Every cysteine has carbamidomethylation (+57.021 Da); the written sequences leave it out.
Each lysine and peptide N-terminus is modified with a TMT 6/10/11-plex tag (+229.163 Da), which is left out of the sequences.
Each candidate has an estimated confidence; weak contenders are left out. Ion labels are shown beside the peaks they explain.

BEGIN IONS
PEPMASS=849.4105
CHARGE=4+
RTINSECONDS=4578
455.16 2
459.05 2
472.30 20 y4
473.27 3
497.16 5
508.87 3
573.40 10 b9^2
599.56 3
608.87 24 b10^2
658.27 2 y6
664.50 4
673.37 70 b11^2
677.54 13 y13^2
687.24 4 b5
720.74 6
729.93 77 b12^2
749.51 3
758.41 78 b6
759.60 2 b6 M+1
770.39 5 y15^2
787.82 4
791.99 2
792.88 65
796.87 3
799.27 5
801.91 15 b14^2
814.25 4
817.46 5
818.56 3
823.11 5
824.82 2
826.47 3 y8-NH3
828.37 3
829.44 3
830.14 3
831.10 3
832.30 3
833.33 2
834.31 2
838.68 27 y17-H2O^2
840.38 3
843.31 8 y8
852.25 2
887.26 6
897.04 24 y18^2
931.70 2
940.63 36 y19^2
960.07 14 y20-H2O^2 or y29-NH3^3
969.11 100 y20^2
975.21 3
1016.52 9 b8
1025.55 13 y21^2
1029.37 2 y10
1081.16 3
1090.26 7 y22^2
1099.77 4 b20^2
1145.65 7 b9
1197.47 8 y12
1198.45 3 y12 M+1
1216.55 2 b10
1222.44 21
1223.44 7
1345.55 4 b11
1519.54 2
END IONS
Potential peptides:
* EAAGEAEEEAELGSVPGGERPAGEGQGEPSLR (very high, 99%)
Explained intensity: 75% | Cleavages seen: 16 of 31 | Source protein: Calmodulin-regulated spectrin-associated protein 3 (Camsap3, Q80VC9) | Location: 645-676 | Observed mass: 3393.613 Da | Order not fixed by the main ion series: E1-E5, V15-G17, G18-E19, P21-A22, G23-E24, G25-Q26, G27-E28, P29-R32

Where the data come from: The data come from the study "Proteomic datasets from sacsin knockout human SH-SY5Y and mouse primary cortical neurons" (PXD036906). The sample was sourced from Mus musculus. The digesting enzyme was trypsin. Fragmented using CID. MS2 resolution: low (0.5 m/z tolerance).